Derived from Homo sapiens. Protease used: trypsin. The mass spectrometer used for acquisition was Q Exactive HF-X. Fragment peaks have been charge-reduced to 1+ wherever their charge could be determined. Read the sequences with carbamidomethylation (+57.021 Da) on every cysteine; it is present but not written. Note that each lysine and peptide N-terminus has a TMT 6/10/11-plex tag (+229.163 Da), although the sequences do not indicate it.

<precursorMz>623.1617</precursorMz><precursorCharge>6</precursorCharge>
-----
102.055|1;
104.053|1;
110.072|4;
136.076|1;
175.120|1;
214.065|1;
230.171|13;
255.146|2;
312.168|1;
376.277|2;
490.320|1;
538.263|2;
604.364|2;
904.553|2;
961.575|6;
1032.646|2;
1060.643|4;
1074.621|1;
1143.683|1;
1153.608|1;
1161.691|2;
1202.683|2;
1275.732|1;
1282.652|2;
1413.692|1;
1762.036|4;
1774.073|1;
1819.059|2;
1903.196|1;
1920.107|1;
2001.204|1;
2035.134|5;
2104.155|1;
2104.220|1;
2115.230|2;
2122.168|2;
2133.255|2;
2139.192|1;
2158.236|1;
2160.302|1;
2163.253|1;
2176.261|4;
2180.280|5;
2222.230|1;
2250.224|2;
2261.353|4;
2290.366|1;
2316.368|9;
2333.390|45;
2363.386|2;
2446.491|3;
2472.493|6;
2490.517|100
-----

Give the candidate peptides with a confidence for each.
KTSEGVTNEKGTDSQAMEEEKPEGHV
Match confidence: 99%
Alternatives: none close

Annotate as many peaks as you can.
255.146 is y2; 312.168 is y3; 538.263 is y5; 1153.608 is y8; 1282.652 is y9; 1413.692 is y10; 904.553 is b4; 961.575 is b5; 1060.643 is b6; 1161.691 is b7; 1275.732 is b8; 1762.036 is b10; 1819.059 is b11; 1920.107 is b12; 2035.134 is b13; 2122.168 is b14; 2250.224 is b15; 1143.683 is b7-H2O; 2104.155 is b14-H2O; 1032.646 is a6; 2222.230 is a15; 102.055 is immonium E; 104.053 is immonium M; 110.072 is immonium H; 230.171 is intact tag

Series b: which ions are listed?
b4, b5, b6, b7, b8, b10, b11, b12, b13, b14 and b15.

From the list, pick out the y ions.
y2, y3, y5, y8, y9 and y10.